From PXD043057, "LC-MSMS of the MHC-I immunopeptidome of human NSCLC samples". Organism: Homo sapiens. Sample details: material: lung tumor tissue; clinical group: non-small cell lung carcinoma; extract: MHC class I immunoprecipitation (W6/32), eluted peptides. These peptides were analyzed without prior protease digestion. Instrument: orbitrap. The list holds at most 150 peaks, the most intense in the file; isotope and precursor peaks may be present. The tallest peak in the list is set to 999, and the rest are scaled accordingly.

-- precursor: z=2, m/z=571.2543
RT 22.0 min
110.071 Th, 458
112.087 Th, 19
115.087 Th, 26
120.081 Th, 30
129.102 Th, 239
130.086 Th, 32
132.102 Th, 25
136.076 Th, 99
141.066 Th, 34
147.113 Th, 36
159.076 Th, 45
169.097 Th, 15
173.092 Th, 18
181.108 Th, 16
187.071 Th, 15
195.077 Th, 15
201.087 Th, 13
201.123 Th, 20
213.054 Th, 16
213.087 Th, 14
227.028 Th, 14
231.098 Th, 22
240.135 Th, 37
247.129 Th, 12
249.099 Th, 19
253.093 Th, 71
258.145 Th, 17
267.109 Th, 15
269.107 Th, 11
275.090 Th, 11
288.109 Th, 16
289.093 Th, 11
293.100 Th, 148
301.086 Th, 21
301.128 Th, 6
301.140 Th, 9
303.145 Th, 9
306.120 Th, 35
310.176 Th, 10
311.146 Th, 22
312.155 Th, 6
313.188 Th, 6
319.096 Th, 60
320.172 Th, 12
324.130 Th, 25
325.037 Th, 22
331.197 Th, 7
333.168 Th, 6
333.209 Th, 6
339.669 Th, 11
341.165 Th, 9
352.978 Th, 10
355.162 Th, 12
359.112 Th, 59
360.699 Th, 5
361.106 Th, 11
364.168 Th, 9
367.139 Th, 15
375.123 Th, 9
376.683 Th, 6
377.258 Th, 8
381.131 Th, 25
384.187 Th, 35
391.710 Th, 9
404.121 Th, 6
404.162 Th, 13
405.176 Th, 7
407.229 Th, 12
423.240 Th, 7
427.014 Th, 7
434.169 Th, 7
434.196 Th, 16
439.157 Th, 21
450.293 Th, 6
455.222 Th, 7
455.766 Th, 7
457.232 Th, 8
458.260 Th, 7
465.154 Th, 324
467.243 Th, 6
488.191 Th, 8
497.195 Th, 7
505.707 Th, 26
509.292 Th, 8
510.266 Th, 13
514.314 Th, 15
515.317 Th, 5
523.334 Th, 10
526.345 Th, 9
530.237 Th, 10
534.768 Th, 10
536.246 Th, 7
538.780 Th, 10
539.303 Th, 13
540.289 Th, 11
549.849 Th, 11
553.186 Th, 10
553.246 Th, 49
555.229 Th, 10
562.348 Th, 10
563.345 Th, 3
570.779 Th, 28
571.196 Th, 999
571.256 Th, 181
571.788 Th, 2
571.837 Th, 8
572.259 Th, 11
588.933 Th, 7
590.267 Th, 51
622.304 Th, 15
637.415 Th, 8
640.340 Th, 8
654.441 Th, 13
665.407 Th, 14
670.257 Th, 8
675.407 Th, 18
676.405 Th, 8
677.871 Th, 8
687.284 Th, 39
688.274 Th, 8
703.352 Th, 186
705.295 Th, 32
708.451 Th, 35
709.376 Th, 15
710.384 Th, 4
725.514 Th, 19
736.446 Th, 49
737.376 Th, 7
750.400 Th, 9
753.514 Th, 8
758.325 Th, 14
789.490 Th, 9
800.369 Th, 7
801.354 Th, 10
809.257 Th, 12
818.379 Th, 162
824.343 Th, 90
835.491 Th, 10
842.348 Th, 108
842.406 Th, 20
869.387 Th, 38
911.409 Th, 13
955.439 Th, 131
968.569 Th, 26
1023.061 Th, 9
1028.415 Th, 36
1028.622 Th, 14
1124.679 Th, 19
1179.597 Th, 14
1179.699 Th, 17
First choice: GEHDYRHDI
Confidence: 99%
Next best: none
PTMs: none; Chemical formula: C48H68N16O17; Bonds covered: 7 of 8; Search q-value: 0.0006; Organism: Homo sapiens; Observed mass: 1140.494 Da
Peak assignments: 132.102 [y1 +I], 247.129 [y2 +D], 384.187 [y3 +H], 540.289 [y4 +R], 703.352 [y5 +Y], 818.379 [y6 +D], 955.439 [y7 +H], 187.071 [b2 +GE], 324.130 [b3 +H], 439.157 [b4 +D], 758.325 [b6 +YR], 505.707 [b8^2 +HD], 800.369 [y6-H2O], 801.354 [y6-NH3], 306.120 [b3-H2O], 497.195 [b8-NH3^2], 159.076 [a2], 571.256 [precursor^2], 457.232 [YRH internal], 572.259 [HDYR internal], 110.071 [immonium H], 112.087 [immonium R-NH3], 136.076 [immonium Y]